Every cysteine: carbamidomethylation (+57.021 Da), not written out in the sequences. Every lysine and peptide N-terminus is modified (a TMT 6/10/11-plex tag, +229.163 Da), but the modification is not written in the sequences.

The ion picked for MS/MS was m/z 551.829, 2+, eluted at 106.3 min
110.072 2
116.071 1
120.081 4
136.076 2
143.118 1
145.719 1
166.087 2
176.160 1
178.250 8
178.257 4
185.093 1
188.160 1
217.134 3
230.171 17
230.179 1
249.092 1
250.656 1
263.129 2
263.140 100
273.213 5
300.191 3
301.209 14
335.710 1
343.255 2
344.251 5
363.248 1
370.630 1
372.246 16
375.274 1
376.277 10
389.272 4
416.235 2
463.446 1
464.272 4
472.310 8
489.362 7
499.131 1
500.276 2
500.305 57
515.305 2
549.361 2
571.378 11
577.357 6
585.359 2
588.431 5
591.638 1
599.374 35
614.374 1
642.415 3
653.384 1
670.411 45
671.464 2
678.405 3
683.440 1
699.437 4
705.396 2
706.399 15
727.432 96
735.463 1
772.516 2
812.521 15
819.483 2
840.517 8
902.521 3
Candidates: {"AAQVAGIPF": "99%"}
Molecular formula: C49[13C]4H84N11[15N]O13
Monoisotopic mass: 1101.6385 Da
Bonds covered: 8 of 8
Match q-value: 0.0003
From protein: HAD-superfamily hydrolase, subfamily IA, variant 1 (Dhaf_1082, B8FZR8)
Protein's organism: Desulfitobacterium hafniense
Neutral mass: 1101.643 Da
Peptide ends: one end was not made by the enzyme
Order not fixed by the main ion series: none
Identified fragments: imm F at 120.081, y1 at 166.087, whole tag at 230.171, y2 at 263.140, a1 at 273.213, b1 at 301.209, a2 at 344.251, b2 at 372.246, a3 at 472.310, b3 at 500.305, a4 at 571.378, b4 at 599.374, a5 at 642.415, b5-NH3 at 653.384, b5 at 670.411, a6 at 699.437, b6 at 727.432, a7 at 812.521, b7 at 840.517

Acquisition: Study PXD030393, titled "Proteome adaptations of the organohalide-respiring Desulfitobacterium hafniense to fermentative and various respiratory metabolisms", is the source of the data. Sample organism: Desulfitobacterium hafniense DCB-2. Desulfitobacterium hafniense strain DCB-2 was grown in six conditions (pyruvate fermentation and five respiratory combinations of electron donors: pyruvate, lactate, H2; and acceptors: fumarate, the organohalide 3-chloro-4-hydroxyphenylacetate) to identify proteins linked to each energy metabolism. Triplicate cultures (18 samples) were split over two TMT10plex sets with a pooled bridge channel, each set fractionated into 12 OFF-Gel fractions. Sample conditions: strain: DCB-2; material: cells; extract: OFF-Gel peptide fraction; fraction: 05. Enzyme: trypsin. These are HCD spectra acquired on Orbitrap Fusion Lumos.